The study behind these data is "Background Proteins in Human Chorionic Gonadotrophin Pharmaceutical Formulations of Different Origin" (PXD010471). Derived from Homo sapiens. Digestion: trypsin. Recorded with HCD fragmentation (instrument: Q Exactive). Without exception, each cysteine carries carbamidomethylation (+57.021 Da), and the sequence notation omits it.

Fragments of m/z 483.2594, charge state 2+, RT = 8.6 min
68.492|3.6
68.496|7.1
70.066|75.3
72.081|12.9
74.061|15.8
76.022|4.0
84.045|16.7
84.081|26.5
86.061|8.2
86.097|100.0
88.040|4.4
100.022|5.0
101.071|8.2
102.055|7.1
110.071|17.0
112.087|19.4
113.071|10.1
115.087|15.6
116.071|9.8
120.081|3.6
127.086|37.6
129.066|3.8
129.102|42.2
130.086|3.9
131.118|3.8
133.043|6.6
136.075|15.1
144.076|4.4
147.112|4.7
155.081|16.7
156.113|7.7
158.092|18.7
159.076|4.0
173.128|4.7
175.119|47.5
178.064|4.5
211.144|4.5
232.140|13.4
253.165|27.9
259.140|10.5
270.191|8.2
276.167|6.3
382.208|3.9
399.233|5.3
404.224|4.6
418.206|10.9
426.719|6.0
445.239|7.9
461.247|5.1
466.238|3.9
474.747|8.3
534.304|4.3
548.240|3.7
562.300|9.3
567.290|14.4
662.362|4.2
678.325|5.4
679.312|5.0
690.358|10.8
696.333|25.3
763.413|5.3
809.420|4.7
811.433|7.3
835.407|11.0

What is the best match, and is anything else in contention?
{"LREYQTR": "99%"}

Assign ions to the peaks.
imm(T) 74.061; imm(E-H2O) 84.045; imm(L/I) 86.097; imm(Q) 101.071; imm(E) 102.055; imm(R-NH3) 112.087; imm(Y) 136.075; y1-NH3 158.092; y1 175.119; b2-NH3 253.165; y2-NH3 259.140; b2 270.191; y2 276.167; b3-NH3 382.208; b3 399.233; y3 404.224; y6-NH3(2+) 418.206; y6(2+) 426.719; precursor-NH3(2+) 474.747; a4 534.304; b4 562.300; y4 567.290; a5 662.362; y5-H2O 678.325; y5-NH3 679.312; b5 690.358; y5 696.333; y6-NH3 835.407

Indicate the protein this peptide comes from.
Alpha-1-acid glycoprotein 2 (ORM2, P19652), residues 80 to 86; number of other genes with the same peptide: 1.

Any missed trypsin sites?
The count is 1, after R2.

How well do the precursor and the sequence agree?
Compared with the calculated m/z (483.2618), the error amounts to -4.9 ppm.

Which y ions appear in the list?
y1, y2, y3, y4, y5 and y6.